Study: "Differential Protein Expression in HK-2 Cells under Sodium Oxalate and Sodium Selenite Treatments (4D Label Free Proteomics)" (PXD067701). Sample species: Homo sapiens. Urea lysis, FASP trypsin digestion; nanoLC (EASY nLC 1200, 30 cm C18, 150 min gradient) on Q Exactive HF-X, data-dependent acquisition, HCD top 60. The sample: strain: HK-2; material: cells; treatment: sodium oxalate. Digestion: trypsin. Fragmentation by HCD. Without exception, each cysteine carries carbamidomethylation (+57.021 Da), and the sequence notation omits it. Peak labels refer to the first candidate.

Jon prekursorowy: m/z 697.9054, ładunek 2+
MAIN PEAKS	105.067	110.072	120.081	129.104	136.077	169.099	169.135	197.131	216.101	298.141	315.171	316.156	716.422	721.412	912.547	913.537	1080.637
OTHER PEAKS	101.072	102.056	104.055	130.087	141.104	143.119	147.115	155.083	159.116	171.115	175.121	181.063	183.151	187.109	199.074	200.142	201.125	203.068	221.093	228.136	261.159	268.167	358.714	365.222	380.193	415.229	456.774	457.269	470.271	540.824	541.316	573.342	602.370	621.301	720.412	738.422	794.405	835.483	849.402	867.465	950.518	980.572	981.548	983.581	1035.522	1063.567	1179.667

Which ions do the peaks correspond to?
175.121	y1
716.422	y6
358.714	y6 2+
912.547	y8
456.774	y8 2+
983.581	y9
1080.637	y10
540.824	y10 2+
216.101	b2
315.171	b3
199.074	b2-NH3
298.141	b3-NH3
141.104	internal PA-CO
169.099	internal PA
169.135	internal VP-CO
197.131	internal VP
200.142	internal QV-CO
201.125	internal SL
228.136	internal QV
268.167	internal VPA
365.222	internal VPAP
101.072	immonium Q
104.055	immonium M

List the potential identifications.
SQVPAPVPLMSLR
Conf.: 99%

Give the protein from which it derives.
Serine/arginine repetitive matrix protein 2 (SRRM2, Q9UQ35), residues 2209 to 2221.